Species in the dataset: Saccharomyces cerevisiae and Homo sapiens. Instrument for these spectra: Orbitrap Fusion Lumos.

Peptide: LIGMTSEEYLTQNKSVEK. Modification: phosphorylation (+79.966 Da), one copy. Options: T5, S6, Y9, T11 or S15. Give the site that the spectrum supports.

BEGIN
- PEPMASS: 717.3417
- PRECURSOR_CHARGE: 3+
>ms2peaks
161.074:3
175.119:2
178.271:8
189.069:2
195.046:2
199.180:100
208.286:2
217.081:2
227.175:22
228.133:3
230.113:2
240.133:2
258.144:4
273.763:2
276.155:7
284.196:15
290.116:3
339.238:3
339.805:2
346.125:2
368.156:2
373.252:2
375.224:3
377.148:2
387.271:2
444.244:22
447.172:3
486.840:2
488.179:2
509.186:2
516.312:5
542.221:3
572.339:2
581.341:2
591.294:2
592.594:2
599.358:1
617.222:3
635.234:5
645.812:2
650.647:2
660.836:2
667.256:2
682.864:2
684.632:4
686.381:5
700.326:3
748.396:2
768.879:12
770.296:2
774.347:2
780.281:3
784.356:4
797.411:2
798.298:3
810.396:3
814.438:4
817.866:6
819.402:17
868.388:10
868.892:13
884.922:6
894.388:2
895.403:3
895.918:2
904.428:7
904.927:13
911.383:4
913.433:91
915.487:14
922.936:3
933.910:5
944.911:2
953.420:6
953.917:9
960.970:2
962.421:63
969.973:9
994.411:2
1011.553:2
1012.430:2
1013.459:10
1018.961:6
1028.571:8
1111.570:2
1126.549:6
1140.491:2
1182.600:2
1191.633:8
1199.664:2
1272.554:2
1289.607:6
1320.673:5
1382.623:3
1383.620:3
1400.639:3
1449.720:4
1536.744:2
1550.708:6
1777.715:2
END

site: S15 | peptide: LIGMTSEEYLTQNKS[Phospho]VEK. y4 at 542.221 and y6 at 784.356 can be matched with the modification on S15, but not with it on T11. The ion evidence from y6 at 784.356, y8 at 1013.459 and y9 at 1126.549 matches a modified S15 and not a modification on Y9. Putting the modification on S15 matches y8 at 1013.459, y9 at 1126.549 and y10 at 1289.607; putting it on S6 does not.

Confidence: confident
Assigned peaks:
- 199.18: a2
- 913.43: y16-H3PO4++
- 962.42: y16++
- 227.18: b2
- 444.24: y4-H3PO4
- 819.40: y14-H3PO4++
- 284.20: b3
- 915.49: y8-H3PO4
- 868.89: y14++ iso1
- 768.88: y13-H3PO4++
- 1013.46: y8
- 868.39: y14++
- 969.97: y17-H3PO4++
- 953.92: y16-NH3++
- 1028.57: y9-H3PO4
- 1191.63: y10-H3PO4
- 276.16: y2
- 817.87: y13++
- 1126.55: y9
- 1289.61: y10
- 1018.96: y17++
- 953.42: y16-H2O++
- 884.92: y15-H3PO4++
- 686.38: y6-H3PO4
- 933.91: y15++
- 1320.67: y11-H3PO4
- 258.14: y2-H2O
- 814.44: y7-H3PO4
- 784.36: y6
- 1449.72: y12-H3PO4
- 375.22: y3
- 1400.64: y11-H2O
- 290.12: int. GMT
- 542.22: y4
- 161.07: int. GM-CO
- 447.17: int. TSEE
- 230.11: int. TQ
- 1536.74: y13-H3PO4
- 346.13: int. SEE
- 509.19: int. SEEY
- 572.34: y5-H3PO4
- 774.35: y12++
- 660.84: y11-H3PO4++
- 217.08: int. SE
- 377.15: int. GMTS
- 189.07: int. GM